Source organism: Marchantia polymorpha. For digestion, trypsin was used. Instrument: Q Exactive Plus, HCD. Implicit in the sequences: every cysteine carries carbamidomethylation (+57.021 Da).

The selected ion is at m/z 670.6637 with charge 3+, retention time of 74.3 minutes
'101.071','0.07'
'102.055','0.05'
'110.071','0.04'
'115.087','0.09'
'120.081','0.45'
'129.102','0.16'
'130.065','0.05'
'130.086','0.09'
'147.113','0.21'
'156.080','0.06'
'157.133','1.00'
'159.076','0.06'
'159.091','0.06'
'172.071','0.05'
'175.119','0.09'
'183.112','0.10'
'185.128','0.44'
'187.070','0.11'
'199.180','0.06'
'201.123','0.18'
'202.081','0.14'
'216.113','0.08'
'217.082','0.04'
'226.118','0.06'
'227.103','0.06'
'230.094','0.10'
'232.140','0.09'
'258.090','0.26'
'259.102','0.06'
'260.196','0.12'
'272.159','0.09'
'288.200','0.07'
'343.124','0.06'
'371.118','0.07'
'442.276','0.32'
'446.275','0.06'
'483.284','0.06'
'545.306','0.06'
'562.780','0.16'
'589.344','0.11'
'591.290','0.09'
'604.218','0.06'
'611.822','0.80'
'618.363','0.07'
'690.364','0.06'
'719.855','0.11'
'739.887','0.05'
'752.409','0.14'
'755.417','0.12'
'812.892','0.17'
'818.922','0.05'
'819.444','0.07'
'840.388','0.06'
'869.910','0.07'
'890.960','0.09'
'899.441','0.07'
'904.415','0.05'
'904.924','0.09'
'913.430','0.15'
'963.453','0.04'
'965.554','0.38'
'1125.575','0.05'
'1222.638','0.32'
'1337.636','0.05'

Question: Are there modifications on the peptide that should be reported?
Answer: No.

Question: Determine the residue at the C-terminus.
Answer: Lysine, K.

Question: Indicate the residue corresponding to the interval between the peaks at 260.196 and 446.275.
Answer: The gap equals 186.079 and corresponds to tryptophan (W), which has a residue mass of 186.079.

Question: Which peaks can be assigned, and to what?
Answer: a2+ at 157.133, y10++ at 611.822, b2+ at 185.128, y8+ at 965.554, y10+ at 1222.638, int. PC at 258.090, y1+ at 147.113, int. LS at 201.123, y14++ at 812.892, y1-H2O+ at 129.102, y16++ at 913.430, int. SN at 202.081, y6+ at 755.417, y2+ at 260.196, int. GE at 187.070, y12++ at 719.855, int. PC-CO at 230.094, int. LS-H2O at 183.112, y1-NH3+ at 130.086, y16-H2O++ isotope at 904.924, b3+ at 272.159, y5+ at 618.363, y15++ at 869.910, Imm-W at 159.091, y8++ at 483.284, y3+ at 446.275, int. SNG at 259.102, y9+ at 1125.575, y16-H2O++ at 904.415, Imm-E at 102.055, int. NG at 172.071, int. TD at 217.082, Imm-H at 110.071

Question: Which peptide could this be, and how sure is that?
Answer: ALSNGETDPCPLHTAWLK 0.99
Probable co-eluting peptide: TGGPQM(+15.99)YFPLGR/2 at m/z 670.33, with b2+ at 159.076, y1+ at 175.119, y2+ at 232.140, y4+ at 442.276, y5+ at 589.344, y6+ at 752.409, y7+ at 899.441